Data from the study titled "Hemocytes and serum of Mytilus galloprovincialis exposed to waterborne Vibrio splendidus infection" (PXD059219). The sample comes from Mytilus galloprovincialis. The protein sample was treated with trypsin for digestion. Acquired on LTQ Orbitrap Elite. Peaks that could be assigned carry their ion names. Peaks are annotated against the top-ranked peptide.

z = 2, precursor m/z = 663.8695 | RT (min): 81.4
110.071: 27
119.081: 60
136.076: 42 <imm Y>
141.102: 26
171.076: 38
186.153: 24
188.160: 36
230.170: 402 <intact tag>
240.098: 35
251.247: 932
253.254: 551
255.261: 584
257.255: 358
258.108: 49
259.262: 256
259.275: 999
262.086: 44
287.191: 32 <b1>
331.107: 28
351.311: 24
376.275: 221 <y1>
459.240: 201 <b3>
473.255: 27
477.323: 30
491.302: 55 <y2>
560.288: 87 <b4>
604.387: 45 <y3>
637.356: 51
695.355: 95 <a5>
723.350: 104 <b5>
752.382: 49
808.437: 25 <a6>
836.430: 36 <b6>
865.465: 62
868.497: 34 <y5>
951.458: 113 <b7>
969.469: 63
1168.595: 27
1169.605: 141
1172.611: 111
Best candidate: [TMT6plex]-GGDTYLDK[TMT6plex]
Posterior probability: 99%
Calculated monoisotopic mass: 1325.7233 Da
Precursor error: +0.9 ppm
Bonds covered: 6 of 7
Organism: Mytilus galloprovincialis
Neutral mass: 1325.724 Da
Residues the ladder does not order: G2-D3